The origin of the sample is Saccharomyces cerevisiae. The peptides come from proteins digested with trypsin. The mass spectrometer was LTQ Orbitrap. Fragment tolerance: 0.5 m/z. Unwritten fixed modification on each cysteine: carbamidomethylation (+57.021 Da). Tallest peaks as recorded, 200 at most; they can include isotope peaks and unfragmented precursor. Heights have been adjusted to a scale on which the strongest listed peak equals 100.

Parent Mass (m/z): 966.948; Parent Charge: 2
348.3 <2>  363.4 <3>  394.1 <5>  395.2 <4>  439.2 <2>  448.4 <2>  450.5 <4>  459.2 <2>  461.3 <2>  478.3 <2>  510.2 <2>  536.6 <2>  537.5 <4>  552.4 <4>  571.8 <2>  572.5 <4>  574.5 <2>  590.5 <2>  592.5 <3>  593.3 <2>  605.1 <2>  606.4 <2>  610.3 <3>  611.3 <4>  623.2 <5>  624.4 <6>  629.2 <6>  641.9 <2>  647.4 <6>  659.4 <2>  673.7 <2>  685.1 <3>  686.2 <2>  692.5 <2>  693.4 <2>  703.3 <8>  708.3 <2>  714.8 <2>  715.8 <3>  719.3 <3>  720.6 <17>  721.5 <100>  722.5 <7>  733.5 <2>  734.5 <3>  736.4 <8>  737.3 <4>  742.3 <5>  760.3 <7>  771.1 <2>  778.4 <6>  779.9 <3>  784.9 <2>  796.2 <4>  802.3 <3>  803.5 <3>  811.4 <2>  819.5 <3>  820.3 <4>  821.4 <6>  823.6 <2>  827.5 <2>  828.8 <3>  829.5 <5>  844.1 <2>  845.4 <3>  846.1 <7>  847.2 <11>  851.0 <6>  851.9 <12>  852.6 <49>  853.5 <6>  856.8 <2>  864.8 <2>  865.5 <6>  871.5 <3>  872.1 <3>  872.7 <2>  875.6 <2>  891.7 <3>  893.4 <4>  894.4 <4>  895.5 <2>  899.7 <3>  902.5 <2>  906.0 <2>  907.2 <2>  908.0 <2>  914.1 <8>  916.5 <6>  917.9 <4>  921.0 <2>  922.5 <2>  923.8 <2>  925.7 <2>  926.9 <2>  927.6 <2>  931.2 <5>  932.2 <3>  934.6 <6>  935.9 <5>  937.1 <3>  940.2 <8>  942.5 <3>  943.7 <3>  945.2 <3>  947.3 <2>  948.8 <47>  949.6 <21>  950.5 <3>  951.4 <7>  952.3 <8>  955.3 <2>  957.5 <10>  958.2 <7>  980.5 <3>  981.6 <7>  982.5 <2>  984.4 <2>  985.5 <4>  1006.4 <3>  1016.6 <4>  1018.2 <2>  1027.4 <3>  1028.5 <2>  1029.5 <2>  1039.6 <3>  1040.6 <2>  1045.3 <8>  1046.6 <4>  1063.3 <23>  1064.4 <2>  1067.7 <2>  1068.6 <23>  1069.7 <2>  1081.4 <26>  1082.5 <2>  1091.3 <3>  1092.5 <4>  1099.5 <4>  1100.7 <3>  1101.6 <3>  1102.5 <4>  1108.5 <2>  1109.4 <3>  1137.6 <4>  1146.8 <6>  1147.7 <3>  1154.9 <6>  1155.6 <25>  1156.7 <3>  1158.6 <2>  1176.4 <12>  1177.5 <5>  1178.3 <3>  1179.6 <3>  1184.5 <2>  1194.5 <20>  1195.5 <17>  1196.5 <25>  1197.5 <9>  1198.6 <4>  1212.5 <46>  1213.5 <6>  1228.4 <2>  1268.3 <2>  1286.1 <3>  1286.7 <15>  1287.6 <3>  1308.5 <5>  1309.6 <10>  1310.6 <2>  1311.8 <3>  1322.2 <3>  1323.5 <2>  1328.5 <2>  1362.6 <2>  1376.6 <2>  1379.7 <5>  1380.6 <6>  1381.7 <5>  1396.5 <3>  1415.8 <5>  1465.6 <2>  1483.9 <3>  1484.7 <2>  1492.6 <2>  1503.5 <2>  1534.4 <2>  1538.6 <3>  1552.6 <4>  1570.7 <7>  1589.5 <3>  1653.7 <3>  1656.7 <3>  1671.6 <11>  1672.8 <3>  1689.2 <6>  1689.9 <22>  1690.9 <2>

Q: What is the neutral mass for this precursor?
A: By the relation M = (m/z − 1.00728) × 2, M is 1931.881 Da.

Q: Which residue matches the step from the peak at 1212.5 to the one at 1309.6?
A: The match is proline (P): gap 97.1, residue mass 97.1.

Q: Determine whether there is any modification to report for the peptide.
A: Yes. Modification list: a heavy SILAC label on K18.

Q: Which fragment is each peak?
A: 363.4 y_3 +LPK[Label:13C(6)]; 537.5 y_5 +SS; 624.4 y_6 +S; 721.5 y_7 +P; 852.6 y_8 +M; 981.6 y_9 +E; 1068.6 y_10 +S; 1155.6 y_11 +S; 1286.7 y_12 +M; 647.4 b_6; 778.4 b_7 +M; 865.5 b_8 +S; 1081.4 b_10 +SE; 1212.5 b_11 +M; 1309.6 b_12 +P; 1570.7 b_15 +SSS; 1137.6 y_11-H2O; 1194.5 b_11-H2O; 722.5 y_7 13C; 853.5 y_8 13C; 982.5 y_9 13C; 1069.7 y_10 13C; 1082.5 b_10 13C; 1156.7 y_11 13C; 1195.5 b_11-H2O 13C; 1213.5 b_11 13C; 1287.6 y_12 13C; 1310.6 b_12 13C

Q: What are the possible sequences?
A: EITSSEMSSEMPSSSLPK[Label:13C(6)]
Certainty: secure, 99%

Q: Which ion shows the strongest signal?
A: The peak at m/z 721.5 is the ion y_7, which here means the last 7 residues (PSSSLPK), charge 1+.

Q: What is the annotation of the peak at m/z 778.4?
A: mz=778.4; ion=b_7; description=the first 7 residues (EITSSEM), charge 1+

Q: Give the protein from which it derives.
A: Protein SPA2 (SPA2, P23201), residues 831 to 848.